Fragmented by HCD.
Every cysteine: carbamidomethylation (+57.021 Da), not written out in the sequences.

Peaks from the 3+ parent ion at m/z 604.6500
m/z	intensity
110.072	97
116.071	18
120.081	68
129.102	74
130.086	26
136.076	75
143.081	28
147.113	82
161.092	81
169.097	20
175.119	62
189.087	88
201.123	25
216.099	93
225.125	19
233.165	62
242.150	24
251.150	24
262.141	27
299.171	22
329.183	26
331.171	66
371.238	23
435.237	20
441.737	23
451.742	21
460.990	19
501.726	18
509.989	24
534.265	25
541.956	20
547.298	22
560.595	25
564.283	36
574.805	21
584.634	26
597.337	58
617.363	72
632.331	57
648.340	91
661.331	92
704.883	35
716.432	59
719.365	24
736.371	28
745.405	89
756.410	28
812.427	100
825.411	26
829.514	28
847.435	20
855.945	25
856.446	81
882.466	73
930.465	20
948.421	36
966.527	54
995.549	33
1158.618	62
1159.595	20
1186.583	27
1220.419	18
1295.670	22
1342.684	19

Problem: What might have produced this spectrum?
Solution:
1) TSNTLHYIHIEQLDK (0.99)

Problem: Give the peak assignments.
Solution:
- y13(2+), 812.427
- immonium H, 110.072
- int NT, 216.099
- y10(2+), 648.340
- y6, 745.405
- b2, 189.087
- y1, 147.113
- a2, 161.092
- immonium Y, 136.076
- y1-H2O, 129.102
- y7, 882.466
- y9, 1158.618
- y5, 632.331
- y11(2+), 704.883
- y8, 995.549
- y2, 262.141
- y1-NH3, 130.086
- int NTL, 329.183
- b9(2+), 534.265
- y14(2+), 855.945
- int LH, 251.150
- int QL, 242.150
- b12(2+), 719.365
- y7(2+), 441.737
- y10, 1295.670
- b8, 930.465
- y13(3+), 541.956
- y14-NH3(2+), 847.435